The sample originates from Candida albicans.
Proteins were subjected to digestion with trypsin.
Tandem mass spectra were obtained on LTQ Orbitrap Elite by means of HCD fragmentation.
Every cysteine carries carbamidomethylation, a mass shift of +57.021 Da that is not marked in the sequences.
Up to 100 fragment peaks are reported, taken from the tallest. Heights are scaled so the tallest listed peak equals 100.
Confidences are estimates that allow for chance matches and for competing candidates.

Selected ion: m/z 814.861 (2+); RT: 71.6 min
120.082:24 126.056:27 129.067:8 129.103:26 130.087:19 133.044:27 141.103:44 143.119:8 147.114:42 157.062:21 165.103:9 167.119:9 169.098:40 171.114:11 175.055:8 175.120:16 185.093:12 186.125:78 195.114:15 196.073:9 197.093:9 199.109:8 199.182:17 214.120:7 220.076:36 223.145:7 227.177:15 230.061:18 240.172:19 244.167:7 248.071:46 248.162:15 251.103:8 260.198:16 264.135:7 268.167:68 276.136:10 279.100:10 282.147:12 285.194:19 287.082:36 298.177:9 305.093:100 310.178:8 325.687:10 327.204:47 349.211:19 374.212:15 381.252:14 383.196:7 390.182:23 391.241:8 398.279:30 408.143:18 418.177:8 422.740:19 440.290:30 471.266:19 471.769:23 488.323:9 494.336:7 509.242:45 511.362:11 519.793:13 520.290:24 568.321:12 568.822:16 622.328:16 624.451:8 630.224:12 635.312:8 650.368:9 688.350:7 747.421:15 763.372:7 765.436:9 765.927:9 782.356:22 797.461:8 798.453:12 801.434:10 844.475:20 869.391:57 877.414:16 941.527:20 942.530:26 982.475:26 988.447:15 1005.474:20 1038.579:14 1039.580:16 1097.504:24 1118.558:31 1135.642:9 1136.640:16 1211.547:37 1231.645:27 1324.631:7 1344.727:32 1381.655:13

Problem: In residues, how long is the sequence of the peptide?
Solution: Number of residues: 14.

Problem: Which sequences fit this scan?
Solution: CSGLNDLSCICTTK
Confidence in the match: secure

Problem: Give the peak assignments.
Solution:
y1	147.114
y2	248.162
y3	349.211
y4	509.242
y5	622.328
y6	782.356
y7	869.391
y8	982.475
y9	1097.504
y10	1211.547
y11	1324.631
y12	1381.655
b2	248.071
b3	305.093
b4	418.177
y1-H2O	129.103
y1-NH3	130.087
b2-H2O	230.061
b3-H2O	287.082
b6-NH3	630.224
a1	133.044
a2	220.076
a4	390.182

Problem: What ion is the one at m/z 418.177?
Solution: What appears at m/z 418.177 is b4, namely the first 4 residues (CSGL), charge 1+.

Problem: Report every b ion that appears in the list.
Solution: b2, b3 and b4.

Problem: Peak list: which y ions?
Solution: y1, y2, y3, y4, y5, y6, y7, y8, y9, y10, y11 and y12.

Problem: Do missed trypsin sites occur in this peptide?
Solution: Missed sites: 0.